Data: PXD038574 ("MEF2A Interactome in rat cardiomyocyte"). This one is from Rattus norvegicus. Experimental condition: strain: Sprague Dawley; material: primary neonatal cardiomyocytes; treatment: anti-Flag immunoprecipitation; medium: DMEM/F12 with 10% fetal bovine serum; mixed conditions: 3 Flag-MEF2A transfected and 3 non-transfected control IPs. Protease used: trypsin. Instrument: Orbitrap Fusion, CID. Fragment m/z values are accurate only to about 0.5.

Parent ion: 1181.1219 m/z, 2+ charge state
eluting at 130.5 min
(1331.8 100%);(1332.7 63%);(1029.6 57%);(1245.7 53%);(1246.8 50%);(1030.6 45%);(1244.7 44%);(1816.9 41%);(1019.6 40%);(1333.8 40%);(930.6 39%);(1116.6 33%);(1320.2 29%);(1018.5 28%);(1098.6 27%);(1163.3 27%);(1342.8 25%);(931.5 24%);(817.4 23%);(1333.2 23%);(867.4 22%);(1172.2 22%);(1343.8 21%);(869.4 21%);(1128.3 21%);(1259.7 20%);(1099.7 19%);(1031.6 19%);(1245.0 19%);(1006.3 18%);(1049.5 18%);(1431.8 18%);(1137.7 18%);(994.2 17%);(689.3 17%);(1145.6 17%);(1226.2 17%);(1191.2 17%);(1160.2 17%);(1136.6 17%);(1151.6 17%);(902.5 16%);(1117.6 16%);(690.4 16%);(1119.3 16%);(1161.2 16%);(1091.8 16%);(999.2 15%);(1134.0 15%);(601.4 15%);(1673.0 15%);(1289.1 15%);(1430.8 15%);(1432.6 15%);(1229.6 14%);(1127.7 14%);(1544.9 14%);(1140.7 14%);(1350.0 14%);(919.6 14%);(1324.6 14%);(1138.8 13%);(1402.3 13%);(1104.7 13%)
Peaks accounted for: none made
Sequence: no confident match
Measured neutral mass: 2360.229 Da